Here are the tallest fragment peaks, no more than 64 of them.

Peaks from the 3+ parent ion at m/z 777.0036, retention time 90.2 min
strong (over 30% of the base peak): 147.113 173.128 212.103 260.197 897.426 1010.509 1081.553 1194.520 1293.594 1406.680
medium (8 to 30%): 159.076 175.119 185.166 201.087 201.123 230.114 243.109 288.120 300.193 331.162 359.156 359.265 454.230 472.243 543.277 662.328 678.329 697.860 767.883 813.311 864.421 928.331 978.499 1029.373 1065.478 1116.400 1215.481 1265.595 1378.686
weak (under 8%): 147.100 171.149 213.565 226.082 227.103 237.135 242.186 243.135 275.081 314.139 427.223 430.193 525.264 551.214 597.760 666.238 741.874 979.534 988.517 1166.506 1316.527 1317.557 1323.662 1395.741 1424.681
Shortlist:
1. TVVVNC[Carbamidomethyl]NPETVSTDFDEC[Carbamidomethyl]DK 99%
Molecular formula: C95H149N25O39S2 | Calculated monoisotopic mass: 2327.9886 Da | Share of listed intensity explained: 19% | Bonds covered: 11 of 19 | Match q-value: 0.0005 | Observed mass: 2327.989 Da
Matched peaks: 147.113 [y1], 551.214 [y4], 666.238 [y5], 813.311 [y6], 928.331 [y7], 1029.373 [y8], 1116.400 [y9], 1215.481 [y10], 1316.527 [y11], 201.123 [b2], 300.193 [b3], 173.128 [a2]

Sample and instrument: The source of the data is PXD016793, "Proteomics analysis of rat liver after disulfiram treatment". The sample was taken from Rattus norvegicus. Experimental condition: strain: Sprague-Dawley; material: liver; treatment: disulfiram; dose: 100 mg/kg body weight; medium: standard diet; time: 12 weeks. Enzymatic digestion was performed using trypsin. Recorded with HCD fragmentation (instrument: Q Exactive).